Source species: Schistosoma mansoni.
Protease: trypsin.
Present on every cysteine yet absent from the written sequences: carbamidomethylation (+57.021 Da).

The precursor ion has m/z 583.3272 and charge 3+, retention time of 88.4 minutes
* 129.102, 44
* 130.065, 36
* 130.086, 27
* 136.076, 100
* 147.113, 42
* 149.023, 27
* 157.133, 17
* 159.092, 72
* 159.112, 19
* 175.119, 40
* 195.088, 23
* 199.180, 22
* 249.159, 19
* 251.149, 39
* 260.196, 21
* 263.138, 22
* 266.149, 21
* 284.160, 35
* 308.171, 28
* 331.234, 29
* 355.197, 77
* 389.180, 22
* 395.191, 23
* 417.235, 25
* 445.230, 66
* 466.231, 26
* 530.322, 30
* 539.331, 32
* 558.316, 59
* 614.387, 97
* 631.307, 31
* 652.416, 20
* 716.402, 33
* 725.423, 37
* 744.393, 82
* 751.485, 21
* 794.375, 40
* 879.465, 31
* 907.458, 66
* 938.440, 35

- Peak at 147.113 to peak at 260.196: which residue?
  For a gap of 113.083, the match is leucine or isoleucine (L/I), with residue mass 113.084.

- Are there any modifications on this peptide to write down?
  No modification to report.

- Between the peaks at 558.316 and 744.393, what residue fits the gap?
  The difference is 186.077, which corresponds to tryptophan (W), residue mass 186.079.

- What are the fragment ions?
  m/z 136.076: Imm-Y
m/z 614.387: y6
m/z 744.393: b6
m/z 355.197: int PSVA
m/z 159.092: Imm-W
m/z 907.458: b7
m/z 445.230: b4
m/z 558.316: b5
m/z 129.102: y1-18
m/z 147.113: y1
m/z 251.149: b2
m/z 725.423: y7-17
m/z 284.160: int PSV
m/z 716.402: a6
m/z 879.465: a7
m/z 530.322: a5
m/z 331.234: y3
m/z 308.171: b3
m/z 130.086: y1-17
m/z 417.235: a4
m/z 195.088: int HG
m/z 263.138: int YV
m/z 266.149: int PSV-18
m/z 260.196: y2

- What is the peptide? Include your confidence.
  LHGHIWYVQPSVAIK (confident, 99%)

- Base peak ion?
  That's Imm-Y at m/z 136.076, in other words the immonium ion of tyrosine.

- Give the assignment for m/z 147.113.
  At m/z 147.113 the ion is y1, which denotes the last residue (K), charge 1+.

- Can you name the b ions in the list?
  b2, b3, b4, b5, b6 and b7.

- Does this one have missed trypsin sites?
  No site was missed.